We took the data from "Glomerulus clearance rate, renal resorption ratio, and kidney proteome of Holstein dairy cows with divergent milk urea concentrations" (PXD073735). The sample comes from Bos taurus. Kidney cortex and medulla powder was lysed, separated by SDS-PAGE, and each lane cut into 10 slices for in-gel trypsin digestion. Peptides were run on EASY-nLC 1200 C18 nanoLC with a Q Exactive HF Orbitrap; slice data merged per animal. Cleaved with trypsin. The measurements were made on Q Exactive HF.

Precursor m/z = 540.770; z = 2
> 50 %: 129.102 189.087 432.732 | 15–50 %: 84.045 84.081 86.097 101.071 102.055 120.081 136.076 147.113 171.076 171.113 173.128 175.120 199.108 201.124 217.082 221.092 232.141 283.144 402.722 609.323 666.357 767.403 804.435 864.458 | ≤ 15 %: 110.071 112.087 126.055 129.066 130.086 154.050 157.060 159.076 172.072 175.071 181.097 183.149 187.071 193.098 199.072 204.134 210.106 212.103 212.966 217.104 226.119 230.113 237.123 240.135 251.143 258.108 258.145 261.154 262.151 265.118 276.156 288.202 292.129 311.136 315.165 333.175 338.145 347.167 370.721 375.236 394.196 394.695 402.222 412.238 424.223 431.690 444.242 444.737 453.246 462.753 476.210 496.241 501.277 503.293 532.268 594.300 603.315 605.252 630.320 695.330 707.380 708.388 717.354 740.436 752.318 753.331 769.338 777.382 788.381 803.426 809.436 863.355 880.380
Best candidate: SEPTYQLSR, high, 99%
Calculated mass: 1079.5247 Da
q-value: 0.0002
Taxon: Bos taurus
Precursor neutral mass: 1079.525 Da
Order not fixed by the main ion series: S1-E2
Peaks accounted for:
y1	175.12
y2	262.15
y3	375.24
y4	503.29
y5	666.36
y6	767.40
y7	864.46
y7++	432.73
b2	217.08
y7-NH3++	424.22
b2-H2O	199.07
a2	189.09
internal PTYQL	603.32
imm. E-H2O	84.05
imm. L/I	86.10
imm. Q	101.07
imm. E	102.06
imm. R-NH3	112.09
imm. Y	136.08